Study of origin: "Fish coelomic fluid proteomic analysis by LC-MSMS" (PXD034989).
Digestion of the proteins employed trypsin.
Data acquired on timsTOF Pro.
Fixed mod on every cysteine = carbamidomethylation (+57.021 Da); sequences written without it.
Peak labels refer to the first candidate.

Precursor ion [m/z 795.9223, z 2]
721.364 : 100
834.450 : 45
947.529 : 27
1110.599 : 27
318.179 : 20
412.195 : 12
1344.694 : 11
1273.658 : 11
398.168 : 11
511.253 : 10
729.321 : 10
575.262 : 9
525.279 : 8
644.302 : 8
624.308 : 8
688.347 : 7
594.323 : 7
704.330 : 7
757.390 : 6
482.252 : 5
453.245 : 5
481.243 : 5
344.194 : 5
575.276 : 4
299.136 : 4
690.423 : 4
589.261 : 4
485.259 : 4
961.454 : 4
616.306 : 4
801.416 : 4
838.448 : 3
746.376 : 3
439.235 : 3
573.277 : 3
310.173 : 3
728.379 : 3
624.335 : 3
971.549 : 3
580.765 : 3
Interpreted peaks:
| m/z | ion |
|---|---|
| 310.17 | y2 |
| 318.18 | b3 |
| 398.17 | internal AYY |
| 412.20 | internal PWQ |
| 453.25 | a4 |
| 481.24 | b4 |
| 511.25 | internal AYYI |
| 525.28 | internal LPWQ |
| 575.26 | internal PWQY |
| 624.31 | y4 |
| 644.30 | b5 |
| 704.33 | y5-NH3 |
| 721.36 | y5 |
| 757.39 | b6 |
| 834.45 | y6 |
| 947.53 | y7 |
| 1110.60 | y8 |
| 1273.66 | y9 |
| 1344.69 | y10 |
Putative peptide: FVAYYILPWQYK
Confidence in the match: 99%
Not ruled out: -
Modified residues: none; Precursor error: +1.1 ppm; Intensity explained: 79%; Bond coverage: 8 of 11; Protein: Complement C3-like (LOC113065133, A0A6P6M5W1); Measured neutral mass: 1589.830 Da